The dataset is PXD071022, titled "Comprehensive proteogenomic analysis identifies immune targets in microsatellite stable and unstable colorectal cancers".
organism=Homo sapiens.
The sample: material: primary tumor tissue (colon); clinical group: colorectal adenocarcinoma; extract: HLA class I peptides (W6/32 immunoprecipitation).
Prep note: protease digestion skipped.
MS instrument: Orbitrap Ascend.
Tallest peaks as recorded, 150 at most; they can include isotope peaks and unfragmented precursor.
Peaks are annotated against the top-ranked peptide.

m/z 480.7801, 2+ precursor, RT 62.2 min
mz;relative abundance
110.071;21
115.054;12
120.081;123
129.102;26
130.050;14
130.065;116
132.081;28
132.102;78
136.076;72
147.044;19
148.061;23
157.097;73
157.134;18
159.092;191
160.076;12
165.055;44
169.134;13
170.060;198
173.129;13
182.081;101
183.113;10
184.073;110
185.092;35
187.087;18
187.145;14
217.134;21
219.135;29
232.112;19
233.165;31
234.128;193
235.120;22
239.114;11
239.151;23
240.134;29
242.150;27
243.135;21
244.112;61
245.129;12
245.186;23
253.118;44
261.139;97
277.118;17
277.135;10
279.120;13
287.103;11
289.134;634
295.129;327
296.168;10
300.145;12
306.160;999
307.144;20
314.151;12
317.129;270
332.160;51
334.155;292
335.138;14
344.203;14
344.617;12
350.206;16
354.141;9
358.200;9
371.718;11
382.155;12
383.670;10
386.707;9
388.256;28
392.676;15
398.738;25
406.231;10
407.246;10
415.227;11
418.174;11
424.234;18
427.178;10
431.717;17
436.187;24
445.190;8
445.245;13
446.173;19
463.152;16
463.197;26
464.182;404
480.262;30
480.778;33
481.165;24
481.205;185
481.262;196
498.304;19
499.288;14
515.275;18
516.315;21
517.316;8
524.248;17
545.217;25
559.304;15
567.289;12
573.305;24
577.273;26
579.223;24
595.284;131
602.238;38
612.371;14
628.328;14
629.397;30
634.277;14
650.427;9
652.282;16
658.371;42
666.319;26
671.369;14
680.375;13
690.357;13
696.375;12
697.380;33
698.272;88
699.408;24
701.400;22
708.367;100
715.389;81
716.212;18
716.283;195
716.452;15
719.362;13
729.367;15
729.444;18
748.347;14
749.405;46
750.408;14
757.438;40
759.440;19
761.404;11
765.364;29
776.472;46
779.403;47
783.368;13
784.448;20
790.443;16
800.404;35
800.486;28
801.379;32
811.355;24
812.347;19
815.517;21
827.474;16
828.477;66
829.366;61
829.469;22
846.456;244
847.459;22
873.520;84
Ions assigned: 132.102 y1, 388.256 y3, 516.315 y4, 629.397 y5, 776.472 y6, 873.520 y7, 185.092 b2, 332.160 b3, 445.245 b4, 573.305 b5, 701.400 b6, 415.227 b7^2, 242.150 y2-H2O, 243.135 y2-NH3, 498.304 y4-H2O, 499.288 y4-NH3, 612.371 y5-NH3, 759.440 y6-NH3, 314.151 b3-H2O, 406.231 b7-H2O^2, 157.097 a2, 480.778 p^2, 120.081 Imm-F, 517.316 y4 isotope
Sequence: SPFLQKQL 90%
Chemical formula: C45H73N11O12
Protein: Drebrin-like protein (DBNL, Q9UJU6)
Protein positions: 283-290
Further peaks fit a co-eluting peptide: THDGIAIAY [z=2] - 182.081 y1, 239.114 b2, 253.118 y2, 354.141 b3, 524.248 b5, 595.284 b6, 708.367 b7, 779.403 b8